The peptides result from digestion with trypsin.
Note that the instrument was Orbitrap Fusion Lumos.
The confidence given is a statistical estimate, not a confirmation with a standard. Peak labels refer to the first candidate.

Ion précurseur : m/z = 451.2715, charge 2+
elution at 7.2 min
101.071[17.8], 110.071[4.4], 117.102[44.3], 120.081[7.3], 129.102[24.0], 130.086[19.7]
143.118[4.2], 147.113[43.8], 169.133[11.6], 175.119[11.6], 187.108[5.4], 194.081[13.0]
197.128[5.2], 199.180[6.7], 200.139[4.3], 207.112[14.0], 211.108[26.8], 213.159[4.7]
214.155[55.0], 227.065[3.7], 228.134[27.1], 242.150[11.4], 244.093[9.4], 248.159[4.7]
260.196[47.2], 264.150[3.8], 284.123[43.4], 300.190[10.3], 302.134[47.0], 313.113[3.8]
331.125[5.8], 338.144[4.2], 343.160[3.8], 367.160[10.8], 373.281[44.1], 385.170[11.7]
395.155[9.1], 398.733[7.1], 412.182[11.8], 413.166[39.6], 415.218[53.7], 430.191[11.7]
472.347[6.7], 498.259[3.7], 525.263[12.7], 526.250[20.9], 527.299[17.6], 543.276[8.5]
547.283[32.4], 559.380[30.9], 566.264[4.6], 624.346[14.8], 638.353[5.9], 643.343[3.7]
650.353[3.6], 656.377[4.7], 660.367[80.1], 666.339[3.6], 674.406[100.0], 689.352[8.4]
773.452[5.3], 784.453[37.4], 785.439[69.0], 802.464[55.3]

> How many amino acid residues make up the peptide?
The peptide is 8 residues long.

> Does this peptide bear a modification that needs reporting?
No, none.

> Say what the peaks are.
y1 +K: 147.113
y2 +I: 260.196
y3 +L: 373.281
y4 +V: 472.347
y5 +S: 559.380
y6 +D: 674.406
y7 +Q: 802.464
b2 +VQ: 228.134
b3 +D: 343.160
b4 +S: 430.191
y1-H2O: 129.102
y1-NH3: 130.086
y7-H2O: 784.453
y7-NH3: 785.439
b2-NH3: 211.108
b4-H2O: 412.182
b4-NH3: 413.166
a2: 200.139
SV internal: 187.108
VL internal: 213.159
QD internal: 244.093
DSV-H2O internal: 284.123
SVL internal: 300.190
DSV internal: 302.134
QDS-H2O internal: 313.113
QDS internal: 331.125
DSVL internal: 415.218
imm. Q: 101.071

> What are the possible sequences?
VQDSVLIK
Estimated confidence: secure

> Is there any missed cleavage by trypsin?
Missed sites: 0.

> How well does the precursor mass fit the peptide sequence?
theoretical_mz=451.2713; error=+0.5 ppm.

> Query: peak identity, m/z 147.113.
It is y1 at m/z 147.113: the last residue (K), charge 1+.

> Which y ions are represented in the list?
y1, y2, y3, y4, y5, y6 and y7.